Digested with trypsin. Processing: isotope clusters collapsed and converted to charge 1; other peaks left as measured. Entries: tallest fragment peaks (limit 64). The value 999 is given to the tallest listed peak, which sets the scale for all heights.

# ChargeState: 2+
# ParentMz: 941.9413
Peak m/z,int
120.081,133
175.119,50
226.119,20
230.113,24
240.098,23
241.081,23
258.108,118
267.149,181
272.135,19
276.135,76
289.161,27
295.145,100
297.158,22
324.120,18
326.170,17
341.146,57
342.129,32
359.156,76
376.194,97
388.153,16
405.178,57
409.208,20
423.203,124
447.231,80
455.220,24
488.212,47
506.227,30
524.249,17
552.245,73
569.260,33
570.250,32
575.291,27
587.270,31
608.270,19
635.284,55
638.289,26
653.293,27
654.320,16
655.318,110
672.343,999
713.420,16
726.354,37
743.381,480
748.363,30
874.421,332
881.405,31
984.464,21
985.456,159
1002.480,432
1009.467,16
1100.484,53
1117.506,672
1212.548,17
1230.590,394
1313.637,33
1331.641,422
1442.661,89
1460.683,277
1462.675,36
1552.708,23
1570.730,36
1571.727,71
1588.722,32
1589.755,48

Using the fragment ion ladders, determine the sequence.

With a charge of 2+, the precursor at m/z 941.9413 amounts to 1881.868 Da as a neutral molecule.

From a start of water plus a proton (19.018), the y ions read from the C-terminal end:
y1 175.119: +156.101 = R
y2 289.161: +114.042 = N
y3 376.194: +87.033 = S
y4 447.231: +71.037 = A
y5 575.291: +128.060 = Q
y6 672.343: +97.052 = P
y7 743.381: +71.038 = A
y8 874.421: +131.040 = M
y9 1002.480: +128.059 = Q
y10 1117.506: +115.026 = D
y11 1230.590: +113.084 = L/I
y12 1331.641: +101.051 = T
y13 1460.683: +129.042 = E
Remaining mass between the last y ion and MH+: 422.19 = a gap that this step does not resolve

b ladder, read from the N-terminal end, beginning with a proton (1.007):
b2 295.145: +294.138 = a mass that would fit F + F
b3 423.203: +128.058 = Q
b4 552.245: +129.042 = E
b5 653.293: +101.048 = T
b7 881.405: +228.112 = perhaps D + L/I, or E + V, or M + P (order unknown)
b8 1009.467: +128.062 = Q

That gives {294.138}QETLDQMAPQASNR; these steps do not settle the rest. L is written for L/I.

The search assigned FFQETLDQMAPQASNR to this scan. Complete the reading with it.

294.138 = FF (calculated 294.137)
Peptide mass: 1881.868 Da (calculated).

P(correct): 99%
Identified fragments:
m/z 175.119: y1
m/z 289.161: y2
m/z 376.194: y3
m/z 447.231: y4
m/z 575.291: y5
m/z 672.343: y6
m/z 743.381: y7
m/z 874.421: y8
m/z 1002.480: y9
m/z 1117.506: y10
m/z 1230.590: y11
m/z 1331.641: y12
m/z 1460.683: y13
m/z 295.145: b2
m/z 423.203: b3
m/z 552.245: b4
m/z 653.293: b5
m/z 881.405: b7
m/z 1009.467: b8
m/z 272.135: y2-NH3
m/z 655.318: y6-NH3
m/z 726.354: y7-NH3
m/z 984.464: y9-H2O
m/z 985.456: y9-NH3
m/z 1100.484: y10-NH3
m/z 1313.637: y12-H2O
m/z 1442.661: y13-H2O
m/z 1570.730: y14-H2O
m/z 1571.727: y14-NH3
m/z 635.284: b5-H2O
m/z 748.363: b6-H2O
m/z 267.149: a2
m/z 524.249: a4
m/z 226.119: internal PQ
m/z 230.113: internal QE-CO
m/z 240.098: internal QE-H2O
m/z 258.108: internal QE
m/z 276.135: internal FQ
m/z 297.158: internal APQ
m/z 341.146: internal QET-H2O
m/z 359.156: internal QET
m/z 405.178: internal FQE
m/z 506.227: internal FQET
m/z 120.081: imm. F